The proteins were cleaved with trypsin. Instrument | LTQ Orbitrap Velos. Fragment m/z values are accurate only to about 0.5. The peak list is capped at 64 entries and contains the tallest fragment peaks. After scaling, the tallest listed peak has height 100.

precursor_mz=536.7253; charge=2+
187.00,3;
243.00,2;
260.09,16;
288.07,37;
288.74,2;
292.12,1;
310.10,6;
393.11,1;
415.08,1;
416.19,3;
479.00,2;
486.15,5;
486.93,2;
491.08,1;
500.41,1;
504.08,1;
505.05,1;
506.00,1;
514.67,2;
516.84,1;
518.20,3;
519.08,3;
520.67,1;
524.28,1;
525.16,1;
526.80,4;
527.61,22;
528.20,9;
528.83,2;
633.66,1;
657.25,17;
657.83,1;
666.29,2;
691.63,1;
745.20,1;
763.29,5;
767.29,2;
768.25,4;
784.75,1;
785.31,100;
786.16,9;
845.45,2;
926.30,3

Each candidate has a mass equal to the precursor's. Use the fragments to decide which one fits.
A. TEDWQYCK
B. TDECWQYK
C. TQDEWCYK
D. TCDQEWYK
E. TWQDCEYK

E, sequence TWQDCEYK.

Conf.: 0.99
What each peak is:
260.09 a2
288.07 b2
310.10 y2
416.19 b3
486.15 y7^2
527.61 precursor-18^2
657.25 y5
763.29 b6
768.25 y6-17
785.31 y6
786.16 y6 iso1
926.30 b7